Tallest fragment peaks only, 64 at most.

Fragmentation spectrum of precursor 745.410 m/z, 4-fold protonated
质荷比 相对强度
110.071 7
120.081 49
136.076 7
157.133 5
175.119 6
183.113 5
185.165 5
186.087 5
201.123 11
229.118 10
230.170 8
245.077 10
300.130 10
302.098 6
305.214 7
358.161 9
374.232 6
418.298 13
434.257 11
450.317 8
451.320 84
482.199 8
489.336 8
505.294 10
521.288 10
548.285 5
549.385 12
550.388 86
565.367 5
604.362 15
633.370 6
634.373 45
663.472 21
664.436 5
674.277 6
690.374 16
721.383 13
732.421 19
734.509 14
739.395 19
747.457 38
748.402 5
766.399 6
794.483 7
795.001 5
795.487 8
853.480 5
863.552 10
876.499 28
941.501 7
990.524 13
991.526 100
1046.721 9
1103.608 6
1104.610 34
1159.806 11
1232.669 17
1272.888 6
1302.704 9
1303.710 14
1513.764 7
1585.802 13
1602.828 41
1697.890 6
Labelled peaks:
991.526  b6
550.388  y2
451.320  y1
634.373  b3
1602.828  b12
747.457  b4
1104.610  b7
876.499  b5
663.472  y3
1232.669  b8
734.509  y4
1303.710  b9
1585.802  b12-NH3
434.257  b1
201.123  internal SL
863.552  y5
300.130  internal ANN
245.077  internal ED
229.118  internal DI
521.288  b2
358.161  internal LED
305.214  tag ion
302.098  internal GDE
1697.890  b13-H2O
186.087  internal AN
183.113  internal SL-H2O
Candidates, best first:
1. [+304.2071]-ESLLEDIQANNALGDEVEAIVK[+304.2071], probability 99%
Modified residues: a TMTpro tag on the N-terminus and a TMTpro tag on K22
Elemental formula: C117[13C]14H218N28[15N]4O45
Matched intensity: 64%
Source protein: Protein Shroom2 (Shroom2, Q7TP36)
Residues: 1263-1284
Organism: Rattus norvegicus
Observed mass: 2977.611 Da
Order taken from the database: N10-A12, L13-V17

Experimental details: The sample analysed here came from Rattus norvegicus. Experimental condition: material: hippocampus; time: young adult (8 weeks old at start); tmt mix: ethanol gavage and water gavage rats; fraction: 17. The proteins had been digested by trypsin. Instrument used: Q Exactive HF.